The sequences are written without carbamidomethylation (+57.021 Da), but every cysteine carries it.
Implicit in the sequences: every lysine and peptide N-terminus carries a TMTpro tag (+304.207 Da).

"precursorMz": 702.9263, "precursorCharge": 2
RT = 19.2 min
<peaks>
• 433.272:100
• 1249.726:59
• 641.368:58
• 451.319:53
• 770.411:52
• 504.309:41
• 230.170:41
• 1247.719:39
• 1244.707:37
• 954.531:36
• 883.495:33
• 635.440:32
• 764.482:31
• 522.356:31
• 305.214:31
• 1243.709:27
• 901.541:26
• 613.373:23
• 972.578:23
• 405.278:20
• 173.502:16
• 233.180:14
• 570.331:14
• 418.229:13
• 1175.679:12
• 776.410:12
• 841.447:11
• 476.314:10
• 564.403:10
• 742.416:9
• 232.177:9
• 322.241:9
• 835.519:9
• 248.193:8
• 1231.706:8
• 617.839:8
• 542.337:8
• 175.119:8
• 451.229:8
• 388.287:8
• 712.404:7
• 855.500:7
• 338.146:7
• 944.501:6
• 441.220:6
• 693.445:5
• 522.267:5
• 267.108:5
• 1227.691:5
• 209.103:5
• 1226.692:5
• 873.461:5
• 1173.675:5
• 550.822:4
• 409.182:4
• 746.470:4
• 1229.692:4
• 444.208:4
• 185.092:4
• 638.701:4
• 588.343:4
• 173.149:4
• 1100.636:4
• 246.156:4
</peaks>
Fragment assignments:
ion	m/z
int AH	209.103
int HE	267.108
cleaved tag	305.214
int AHE	338.146
a1	405.278
b1	433.272
int AHEL	451.229
y1	451.319
a2	476.314
b2	504.309
y2	522.356
a3	613.373
y3	635.440
b3	641.368
a4	742.416
y4-H2O	746.470
y4	764.482
b4	770.411
a5	855.500
b5	883.495
y5	901.541
b6	954.531
y6	972.578
Likeliest peptide: QAHELAK (very high)
Molecular formula: C50[13C]14H107N13[15N]4O17; Theoretical neutral mass: 1403.8382 Da; Precursor error: -0.1 ppm; Intensity explained: 58%; Cleavages seen: 6 of 6; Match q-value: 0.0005; Protein: GTPase NRas (Nras, Q04970); Species: Rattus norvegicus; Measured neutral mass: 1403.838 Da; Residues the ladder does not order: none

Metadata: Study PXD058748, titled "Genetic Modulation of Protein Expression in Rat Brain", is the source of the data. Sample source (organism): Rattus norvegicus. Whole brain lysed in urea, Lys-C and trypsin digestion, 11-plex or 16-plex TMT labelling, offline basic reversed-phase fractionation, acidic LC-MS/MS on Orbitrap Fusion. Peptides were produced with trypsin as the protease. For these measurements the instrument was Orbitrap Fusion and fragmentation was done by HCD.